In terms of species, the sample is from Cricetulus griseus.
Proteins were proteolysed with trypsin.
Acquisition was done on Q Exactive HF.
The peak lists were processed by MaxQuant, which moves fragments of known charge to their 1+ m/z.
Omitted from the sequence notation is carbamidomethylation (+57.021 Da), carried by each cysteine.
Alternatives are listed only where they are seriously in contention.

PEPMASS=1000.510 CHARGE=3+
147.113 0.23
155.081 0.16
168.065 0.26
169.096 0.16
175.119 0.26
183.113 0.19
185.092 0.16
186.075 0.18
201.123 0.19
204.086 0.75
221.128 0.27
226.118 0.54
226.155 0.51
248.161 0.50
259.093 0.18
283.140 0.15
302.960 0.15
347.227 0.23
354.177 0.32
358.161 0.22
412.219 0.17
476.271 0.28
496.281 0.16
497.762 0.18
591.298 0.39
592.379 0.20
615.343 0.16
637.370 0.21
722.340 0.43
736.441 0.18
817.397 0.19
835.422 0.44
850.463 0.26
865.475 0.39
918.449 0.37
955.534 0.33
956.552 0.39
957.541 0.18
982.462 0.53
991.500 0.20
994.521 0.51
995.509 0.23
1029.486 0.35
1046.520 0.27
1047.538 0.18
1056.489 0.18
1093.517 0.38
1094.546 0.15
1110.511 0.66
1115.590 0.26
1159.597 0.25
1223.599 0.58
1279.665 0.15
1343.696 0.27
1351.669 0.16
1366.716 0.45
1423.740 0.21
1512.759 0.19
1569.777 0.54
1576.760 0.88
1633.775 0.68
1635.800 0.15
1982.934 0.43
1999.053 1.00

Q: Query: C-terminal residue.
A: K, lysine.

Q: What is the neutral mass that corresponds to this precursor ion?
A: The m/z less the proton mass (1.00728), all multiplied by 3, is 2998.508 Da.

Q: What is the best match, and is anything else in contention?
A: {"GSPKPAVVEEVTTAGPQQIQM(+15.99)LMDEVTK": 0.99}

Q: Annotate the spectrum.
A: 147.113 = y_1, 248.161 = y_2, 347.227 = y_3, 476.271 = y_4, 591.298 = y_5, 722.340 = y_6, 835.422 = y_7, 982.462 = y_8, 1110.511 = y_9, 1223.599 = y_10, 1351.669 = y_11, 1576.760 = y_13, 1633.775 = y_14, 817.397 = y_14²⁺, 637.370 = b_7, 736.441 = b_8, 865.475 = b_9, 994.521 = b_10, 497.762 = b_10²⁺, 1366.716 = b_14, 1423.740 = b_15, 1046.520 = y_9-CH4SO, 1159.597 = y_10-CH4SO, 155.081 = internal-GP, 169.096 = internal-PA, 183.113 = internal-VT-H2O, 185.092 = internal-SP, 201.123 = internal-VT, 226.118 = internal-PQ, 226.155 = internal-PK, 259.093 = internal-EE, 283.140 = internal-GPQ, 354.177 = internal-PQQ, 358.161 = internal-VEE, 592.379 = internal-PKPAVV